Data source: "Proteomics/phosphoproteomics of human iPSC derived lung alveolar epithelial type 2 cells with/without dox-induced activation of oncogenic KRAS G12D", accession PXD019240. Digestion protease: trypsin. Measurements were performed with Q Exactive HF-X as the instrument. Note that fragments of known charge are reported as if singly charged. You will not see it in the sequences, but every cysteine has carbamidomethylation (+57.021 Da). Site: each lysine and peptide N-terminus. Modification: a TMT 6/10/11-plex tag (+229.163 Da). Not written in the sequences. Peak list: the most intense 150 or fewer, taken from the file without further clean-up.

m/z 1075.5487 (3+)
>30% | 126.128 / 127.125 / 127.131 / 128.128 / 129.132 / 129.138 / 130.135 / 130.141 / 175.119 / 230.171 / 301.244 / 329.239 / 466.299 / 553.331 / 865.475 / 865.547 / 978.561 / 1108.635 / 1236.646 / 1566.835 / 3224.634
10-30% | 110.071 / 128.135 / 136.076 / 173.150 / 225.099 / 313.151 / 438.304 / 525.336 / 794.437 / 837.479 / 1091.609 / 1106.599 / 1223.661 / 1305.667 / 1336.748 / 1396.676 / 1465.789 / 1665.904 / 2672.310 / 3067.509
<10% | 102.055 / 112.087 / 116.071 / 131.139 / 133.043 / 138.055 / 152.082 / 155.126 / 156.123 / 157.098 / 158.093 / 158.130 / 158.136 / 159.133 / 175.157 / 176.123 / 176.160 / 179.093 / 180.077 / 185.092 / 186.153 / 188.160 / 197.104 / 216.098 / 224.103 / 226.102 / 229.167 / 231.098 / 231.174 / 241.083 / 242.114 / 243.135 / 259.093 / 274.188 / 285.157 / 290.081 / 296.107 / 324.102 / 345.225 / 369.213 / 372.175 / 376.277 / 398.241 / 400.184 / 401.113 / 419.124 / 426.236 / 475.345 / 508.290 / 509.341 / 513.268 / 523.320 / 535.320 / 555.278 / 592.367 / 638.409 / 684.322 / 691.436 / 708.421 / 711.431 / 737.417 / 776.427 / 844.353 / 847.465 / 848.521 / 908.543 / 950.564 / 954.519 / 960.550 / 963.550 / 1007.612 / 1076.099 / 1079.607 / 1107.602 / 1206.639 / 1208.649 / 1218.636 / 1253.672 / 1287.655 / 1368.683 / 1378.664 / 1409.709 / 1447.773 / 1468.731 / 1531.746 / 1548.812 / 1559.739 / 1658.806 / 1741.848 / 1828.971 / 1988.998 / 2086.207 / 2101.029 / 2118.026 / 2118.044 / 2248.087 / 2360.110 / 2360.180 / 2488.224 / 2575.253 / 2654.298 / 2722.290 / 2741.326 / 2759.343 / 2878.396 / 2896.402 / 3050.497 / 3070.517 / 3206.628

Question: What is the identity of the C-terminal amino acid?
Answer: Arginine, symbol R.

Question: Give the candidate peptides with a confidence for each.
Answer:
#1 VHSPSGALEECYVTEIDQDKYAVR, probability 99%

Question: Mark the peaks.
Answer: y(1)+ = 175.12 | y(2)+ = 274.19 | y(3)+ = 345.23 | y(4)+ = 508.29 | y(5)+ = 865.55 | y(7)+ = 1108.64 | y(8)+ = 1223.66 | y(9)+ = 1336.75 | y(10)+ = 1465.79 | y(11)+ = 1566.84 | y(12)+ = 1665.90 | y(13)+ = 1828.97 | y(14)+ = 1989.00 | y(15)+ = 2118.04 | y(17)+ = 2360.18 | y(19)+ = 2488.22 | y(20)+ = 2575.25 | y(21)+ = 2672.31 | y(22)+ = 2759.34 | y(23)+ = 2896.40 | b(1)+ = 329.24 | b(2)+ = 466.30 | b(3)+ = 553.33 | b(5)+ = 737.42 | b(5)++ = 369.21 | b(6)+ = 794.44 | b(7)+ = 865.48 | b(8)+ = 978.56 | b(10)+ = 1236.65 | b(11)+ = 1396.68 | b(12)+ = 1559.74 | b(13)+ = 1658.81 | b(19)+ = 2360.11 | y(1)-NH3+ = 158.09 | y(5)-NH3+ = 848.52 | y(6)-NH3+ = 963.55 | y(7)-NH3+ = 1091.61 | y(8)-NH3+ = 1206.64 | y(10)-H2O+ = 1447.77 | y(11)-H2O+ = 1548.81 | y(15)-NH3+ = 2101.03 | y(21)-H2O+ = 2654.30 | y(22)-H2O+ = 2741.33 | y(23)-H2O+ = 2878.40 | b(3)-H2O+ = 535.32 | b(6)-H2O+ = 776.43 | b(7)-H2O+ = 847.47 | b(8)-H2O+ = 960.55 | b(10)-H2O+ = 1218.64 | b(11)-H2O+ = 1378.66 | b(14)-H2O+ = 1741.85 | a(1)+ = 301.24 | a(2)+ = 438.30 | a(3)+ = 525.34 | a(7)+ = 837.48 | a(8)+ = 950.56 | a(10)+ = 1208.65 | a(11)+ = 1368.68 | a(12)+ = 1531.75 | precursor+ = 3224.63 | int SP-CO = 157.10 | int SP = 185.09 | int HS-CO = 197.10 | int SGA = 216.10 | int PSG-H2O = 224.10 | int HS = 225.10 | int TE = 231.10 | int EE-H2O = 241.08 | int PSG = 242.11 | int LE = 243.14 | int EE = 259.09 | int EC = 290.08 | int CY-CO = 296.11 | int PSGA = 313.15 | int CY = 324.10 | int LEE = 372.18 | int EEC-H2O = 401.11 | int EEC = 419.12 | int PSGAL = 426.24 | int PSGALE = 555.28 | int KYA = 592.37 | int KYAV = 691.44 | E immonium = 102.06 | H immonium = 110.07 | R-NH3 immonium = 112.09 | C(cam) immonium = 133.04 | Y immonium = 136.08 | cleaved tag = 230.17 | tag reporter = 126.13 | tag reporter = 127.13 | tag reporter = 127.13 | tag reporter = 128.13 | tag reporter = 128.14 | tag reporter = 129.13 | tag reporter = 129.14 | tag reporter = 130.14 | tag reporter = 130.14 | tag reporter = 131.14 | y(1)+ iso1 = 176.12 | int HS iso1 = 226.10 | cleaved tag iso1 = 231.17

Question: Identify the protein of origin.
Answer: Filamin-A (FLNA, P21333), residues 2368 to 2391.